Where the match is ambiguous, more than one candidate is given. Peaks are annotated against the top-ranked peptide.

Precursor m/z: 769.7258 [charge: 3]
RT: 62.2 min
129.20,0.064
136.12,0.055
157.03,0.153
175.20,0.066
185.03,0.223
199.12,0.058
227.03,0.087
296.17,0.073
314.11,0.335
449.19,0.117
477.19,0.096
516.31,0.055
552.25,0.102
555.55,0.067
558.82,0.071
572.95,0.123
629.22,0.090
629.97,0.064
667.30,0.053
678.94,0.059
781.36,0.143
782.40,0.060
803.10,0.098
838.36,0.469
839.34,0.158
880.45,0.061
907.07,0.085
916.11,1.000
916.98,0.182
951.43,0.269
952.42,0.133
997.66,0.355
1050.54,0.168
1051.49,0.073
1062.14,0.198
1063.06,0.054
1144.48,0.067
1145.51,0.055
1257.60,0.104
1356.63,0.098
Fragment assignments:
  175.20 y1
  552.25 y4
  667.30 y5
  781.36 y6
  838.36 y7
  951.43 y8
  1050.54 y9
  916.11 y16(2+)
  997.66 y17(2+)
  1062.14 y18(2+)
  185.03 b2
  314.11 b3
  477.19 b4
  516.31 b9(2+)
  1144.48 b10
  572.95 b10(2+)
  1257.60 b11
  629.22 b11(2+)
  1356.63 b12
  678.94 b12(2+)
  907.07 y16-18(2+)
  296.17 b3-18
  449.19 a4
  157.03 a2 or y1-18
  136.12 Imm-Y
  782.40 y6 isotope
  839.34 y7 isotope
  952.42 y8 isotope
  1051.49 y9 isotope
  1145.51 b10 isotope
Plausible peptides:
#1 SPEYPDGRD[Methyl]IIVIGNDITYR (prob. 0.70)
#2 SPEYPD[Methyl]GRDIIVIGNDITYR (prob. 0.15)
The site of the modification is ambiguous.
Organism: Mus musculus; Measured neutral mass: 2306.156 Da

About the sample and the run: The proteins were cleaved with trypsin. Fragment spectra were generated by HCD and measured on Orbitrap Fusion. Fragments were measured at unit resolution, so match them within 0.5 m/z.